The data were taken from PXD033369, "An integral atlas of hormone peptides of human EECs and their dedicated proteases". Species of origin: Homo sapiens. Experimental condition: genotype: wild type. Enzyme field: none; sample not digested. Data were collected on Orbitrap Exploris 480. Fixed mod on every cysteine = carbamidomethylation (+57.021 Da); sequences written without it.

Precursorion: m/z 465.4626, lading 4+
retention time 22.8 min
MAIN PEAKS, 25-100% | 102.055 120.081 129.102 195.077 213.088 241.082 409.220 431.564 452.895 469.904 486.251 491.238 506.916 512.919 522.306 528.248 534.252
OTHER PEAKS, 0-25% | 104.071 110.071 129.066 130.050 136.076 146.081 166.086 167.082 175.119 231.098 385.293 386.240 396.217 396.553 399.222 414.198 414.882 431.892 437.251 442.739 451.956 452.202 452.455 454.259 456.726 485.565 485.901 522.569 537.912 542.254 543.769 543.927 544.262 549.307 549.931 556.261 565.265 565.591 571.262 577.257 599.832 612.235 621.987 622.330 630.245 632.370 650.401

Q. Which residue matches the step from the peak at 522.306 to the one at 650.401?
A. gap=128.095; residue=lysine (K); residue mass=128.095

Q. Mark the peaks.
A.
  102.06 a1
  120.08 imm. F
  175.12 y1
  231.10 a2
  241.08 b2-H2O
  399.22 y6++
  409.22 y3
  414.88 y10+++
  442.74 y7++
  452.90 y11+++
  486.25 y8++
  491.24 y12+++
  522.31 y4
  534.25 y13+++
  543.77 y9++
  577.26 y14+++
  650.40 y5

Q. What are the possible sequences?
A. EEEDNRDSSM(+15.99)KLSFR (99%)

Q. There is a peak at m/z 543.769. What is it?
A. The identity of the m/z 543.769 peak is y9++: the last 9 residues (DSSMKLSFR), charge 2+.

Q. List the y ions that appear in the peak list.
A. y1, y3, y4, y5, y6, y7, y8, y9, y10, y11, y12, y13 and y14.

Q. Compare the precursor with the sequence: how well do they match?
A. Against the calculated m/z of 465.4614, the error is +2.7 ppm.